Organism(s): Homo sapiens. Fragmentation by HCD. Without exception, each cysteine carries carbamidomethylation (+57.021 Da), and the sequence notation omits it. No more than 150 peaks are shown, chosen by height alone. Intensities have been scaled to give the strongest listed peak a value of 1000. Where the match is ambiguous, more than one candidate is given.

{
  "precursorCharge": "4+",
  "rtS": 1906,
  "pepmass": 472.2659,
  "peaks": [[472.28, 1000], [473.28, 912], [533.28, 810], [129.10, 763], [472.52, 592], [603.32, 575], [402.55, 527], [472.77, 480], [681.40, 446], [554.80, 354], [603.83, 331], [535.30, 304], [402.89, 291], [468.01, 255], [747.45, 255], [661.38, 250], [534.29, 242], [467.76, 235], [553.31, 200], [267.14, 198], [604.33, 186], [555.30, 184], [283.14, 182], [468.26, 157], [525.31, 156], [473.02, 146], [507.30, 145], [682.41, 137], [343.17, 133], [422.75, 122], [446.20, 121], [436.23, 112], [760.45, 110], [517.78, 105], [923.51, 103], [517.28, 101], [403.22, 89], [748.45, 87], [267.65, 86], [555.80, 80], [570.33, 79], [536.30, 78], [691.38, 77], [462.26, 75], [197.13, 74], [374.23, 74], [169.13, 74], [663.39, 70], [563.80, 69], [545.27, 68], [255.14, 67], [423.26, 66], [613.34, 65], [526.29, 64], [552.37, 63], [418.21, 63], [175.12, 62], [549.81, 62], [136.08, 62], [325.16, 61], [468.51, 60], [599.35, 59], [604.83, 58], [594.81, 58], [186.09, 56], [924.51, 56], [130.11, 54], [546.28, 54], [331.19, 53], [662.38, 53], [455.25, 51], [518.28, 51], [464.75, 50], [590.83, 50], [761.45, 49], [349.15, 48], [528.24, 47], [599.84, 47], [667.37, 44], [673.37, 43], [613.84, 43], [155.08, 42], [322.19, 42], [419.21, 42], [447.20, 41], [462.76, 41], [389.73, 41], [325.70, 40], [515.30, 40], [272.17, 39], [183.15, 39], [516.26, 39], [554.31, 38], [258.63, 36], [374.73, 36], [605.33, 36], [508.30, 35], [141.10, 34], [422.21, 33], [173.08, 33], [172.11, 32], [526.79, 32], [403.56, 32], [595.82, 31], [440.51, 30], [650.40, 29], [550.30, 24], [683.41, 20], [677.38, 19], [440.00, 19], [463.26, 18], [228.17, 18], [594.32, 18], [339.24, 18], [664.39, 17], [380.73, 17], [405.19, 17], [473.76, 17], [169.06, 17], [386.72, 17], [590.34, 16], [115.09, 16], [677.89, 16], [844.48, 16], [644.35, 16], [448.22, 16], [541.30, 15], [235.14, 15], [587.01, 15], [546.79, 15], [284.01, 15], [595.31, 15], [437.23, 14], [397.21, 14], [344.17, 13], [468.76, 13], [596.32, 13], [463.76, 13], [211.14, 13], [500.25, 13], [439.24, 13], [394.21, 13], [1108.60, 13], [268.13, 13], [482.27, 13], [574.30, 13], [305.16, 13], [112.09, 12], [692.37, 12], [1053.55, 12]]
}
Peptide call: EGRPLKPGQYVKPNFR
Assignment confidence: confident, 99%
Next best: none in contention
Modified residues: none
Theoretical neutral mass: 1885.0323 Da
Error: +1.2 ppm
Bond coverage: 12 of 15
Protein match: Protein Daple (CCDC88C, Q9P219)
Position in protein: 1741-1756
Taxon: Homo sapiens
Order not shown by the fragments: G2-R3, P4-L5, G8-Q9
Matched peaks: 112.09: imm. R-NH3 | 136.08: imm. Y | 155.08: int(PG) | 169.06: b2-H2O | 175.12: y1 | 183.15: int(PL-CO) | 186.09: int(GQ) | 211.14: int(PL) | 228.17: int(VK) | 258.63: y4-NH3++ | 267.14: y4++ | 267.65: y4++ isotope | 283.14: int(PGQ) | 305.16: y2-NH3 | 322.19: y2 | 325.16: b3-H2O | 331.19: y5++ | 339.24: int(PLK) | 343.17: b3 | 344.17: b3 isotope | 349.15: int(GQY) | 380.73: y6++ | 386.72: y13++++ | 389.73: b7++ | 402.55: y10+++ | 402.89: y10+++ isotope | 403.22: y10+++ 2nd isotope | 403.56: y10+++ 3rd isotope | 419.21: y3-NH3 | 422.21: b4-H2O | 436.23: y3 | 437.23: y3 isotope | 440.00: y15++++ | 446.20: int(PGQY) | 447.20: int(PGQY) isotope | 448.22: int(GQYV) | 462.26: y7++ | 462.76: y7++ isotope | 463.26: y7++ 2nd isotope | 463.76: y7++ 3rd isotope | 467.76: precursor-H2O++++ | 468.01: precursor-NH3++++ | 468.26: precursor-NH3++++ isotope | 468.51: precursor-NH3++++ 2nd isotope | 482.27: b9++ | 515.30: y13+++ | 516.26: y4-NH3 | 517.78: y8-NH3++ | 518.28: y8-NH3++ isotope | 525.31: a5 | 533.28: y4 | 534.29: y4 isotope | 535.30: b5-H2O | 536.30: b5-H2O isotope | 545.27: int(PGQYV) | 546.28: y9-NH3++ | 546.79: y9-NH3++ isotope | 553.31: b5 | 554.31: b5 isotope | 554.80: y9++ | 555.30: y9++ isotope | 555.80: y9++ 2nd isotope | 563.80: b10++ | 594.81: y10-NH3++ | 595.31: y10-NH3++ isotope | 603.32: y10++ | 603.83: y10++ isotope | 604.33: y10++ 2nd isotope | 604.83: y10++ 3rd isotope | 613.34: b11++ | 613.84: b11++ isotope | 644.35: y5-NH3 | 661.38: y5 | 662.38: y5 isotope | 663.39: b6-H2O | 664.39: b6-H2O isotope | 667.37: y11++ | 673.37: int(PGQYVK) | 677.38: b12++ | 677.89: b12++ isotope | 681.40: b6 | 682.41: b6 isotope | 683.41: b6 2nd isotope | 760.45: y6 | 761.45: y6 isotope | 923.51: y7 | 924.51: y7 isotope